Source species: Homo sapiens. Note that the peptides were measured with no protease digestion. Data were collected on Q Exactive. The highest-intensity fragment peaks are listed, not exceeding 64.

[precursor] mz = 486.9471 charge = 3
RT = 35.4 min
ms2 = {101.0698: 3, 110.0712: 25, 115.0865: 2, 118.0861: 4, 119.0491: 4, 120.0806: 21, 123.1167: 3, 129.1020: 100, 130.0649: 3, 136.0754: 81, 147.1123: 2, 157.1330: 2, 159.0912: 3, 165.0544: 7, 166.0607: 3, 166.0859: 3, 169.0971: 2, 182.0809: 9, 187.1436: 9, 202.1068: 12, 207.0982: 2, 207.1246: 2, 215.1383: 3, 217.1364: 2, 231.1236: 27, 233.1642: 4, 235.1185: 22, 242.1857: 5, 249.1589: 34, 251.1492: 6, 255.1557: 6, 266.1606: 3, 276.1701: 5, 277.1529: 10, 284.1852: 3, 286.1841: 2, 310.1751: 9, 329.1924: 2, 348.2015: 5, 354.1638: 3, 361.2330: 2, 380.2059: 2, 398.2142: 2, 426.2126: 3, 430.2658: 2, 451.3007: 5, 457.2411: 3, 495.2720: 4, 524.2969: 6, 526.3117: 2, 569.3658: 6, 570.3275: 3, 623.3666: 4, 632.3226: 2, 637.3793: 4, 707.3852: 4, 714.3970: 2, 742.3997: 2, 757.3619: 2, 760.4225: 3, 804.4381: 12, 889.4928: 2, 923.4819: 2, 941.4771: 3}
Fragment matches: imm(H) = 110.0712; imm(F) = 120.0806; imm(Y) = 136.0754; y1 = 182.0809; internal HP-CO = 207.1246; internal HP = 235.1185; internal IK = 242.1857; a2 = 249.1589; internal HL = 251.1492; internal KH = 266.1606; internal FK = 276.1701; b2 = 277.1529; y2 = 310.1751; internal PHL = 348.2015; internal HLF = 398.2142; y3 = 457.2411; internal PHLF = 495.2720; internal HLFK = 526.3117; y4 = 570.3275; internal PHLFK = 623.3666; b5-H2O = 637.3793; y5 = 707.3852; y6 = 804.4381; b7 = 889.4928
Best match: IYIKHPHLFKY
Conf.: confident, 99%
Mods: none | Chemical formula: C74H107N17O14 | Monoisotopic mass: 1457.8183 Da | Error: +0.8 ppm | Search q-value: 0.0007 | Organism: Homo sapiens